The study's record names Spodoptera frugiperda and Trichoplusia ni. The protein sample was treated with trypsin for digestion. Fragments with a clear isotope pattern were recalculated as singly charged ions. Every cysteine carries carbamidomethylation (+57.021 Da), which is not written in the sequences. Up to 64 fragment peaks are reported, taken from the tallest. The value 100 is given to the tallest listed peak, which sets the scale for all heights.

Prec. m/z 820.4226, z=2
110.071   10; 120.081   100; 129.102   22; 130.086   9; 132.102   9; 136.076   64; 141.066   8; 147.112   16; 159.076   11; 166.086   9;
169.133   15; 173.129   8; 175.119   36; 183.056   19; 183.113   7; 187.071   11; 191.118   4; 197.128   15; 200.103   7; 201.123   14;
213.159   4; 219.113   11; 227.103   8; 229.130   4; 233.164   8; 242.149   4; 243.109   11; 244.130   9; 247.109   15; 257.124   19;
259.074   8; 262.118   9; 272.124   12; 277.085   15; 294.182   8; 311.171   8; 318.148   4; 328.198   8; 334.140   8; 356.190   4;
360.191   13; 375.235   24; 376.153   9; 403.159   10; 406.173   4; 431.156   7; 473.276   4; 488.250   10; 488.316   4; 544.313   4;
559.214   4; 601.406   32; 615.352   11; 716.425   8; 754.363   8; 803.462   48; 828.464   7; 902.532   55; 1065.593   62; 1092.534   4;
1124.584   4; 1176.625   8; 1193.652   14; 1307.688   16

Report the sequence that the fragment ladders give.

For the precursor at m/z 820.4226 in charge state 2+, the neutral mass is 1638.831 Da.

y fragments, read from the C-terminus, starting with one water and one proton (19.018):
y1 175.119: +156.101 = R
y3 375.235: +200.116 = tentatively L/I + S, or T + V, order unknown
y4 488.316: +113.081 = L/I
y5 601.406: +113.090 = L/I
y6 716.425: +115.019 = D
y7 803.462: +87.037 = S
y8 902.532: +99.070 = V
y9 1065.593: +163.061 = Y
y10 1193.652: +128.059 = Q
y11 1307.688: +114.036 = N
From the last y ion to the intact peptide (MH+): 332.15 = an open gap

Reading, N- to C-terminus: [gap 332.15]NQYVSDLL[gap 200.116]R (unresolved stretches are given as masses). L stands for leucine or isoleucine, which have the same mass.

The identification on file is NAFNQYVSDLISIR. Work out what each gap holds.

332.15 = NAF (calculated 332.148)
200.116 = SI (calculated 200.116)
The peptide's calculated mass is 1638.837 Da.

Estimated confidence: very strong
Labelled peaks:
| m/z | ion |
|---|---|
| 120.081 | imm. F |
| 136.076 | imm. Y |
| 173.129 | int(IS-CO) |
| 175.119 | y(1) |
| 183.113 | int(IS-H2O) |
| 191.118 | int(AF-CO) |
| 201.123 | int(IS) |
| 219.113 | int(AF) |
| 243.109 | int(NQ) |
| 262.118 | int(FN) |
| 375.235 | y(3) |
| 406.173 | int(NQY) |
| 488.316 | y(4) |
| 601.406 | y(5) |
| 716.425 | y(6) |
| 803.462 | y(7) |
| 902.532 | y(8) |
| 1065.593 | y(9) |
| 1176.625 | y(10)-NH3 |
| 1193.652 | y(10) |
| 1307.688 | y(11) |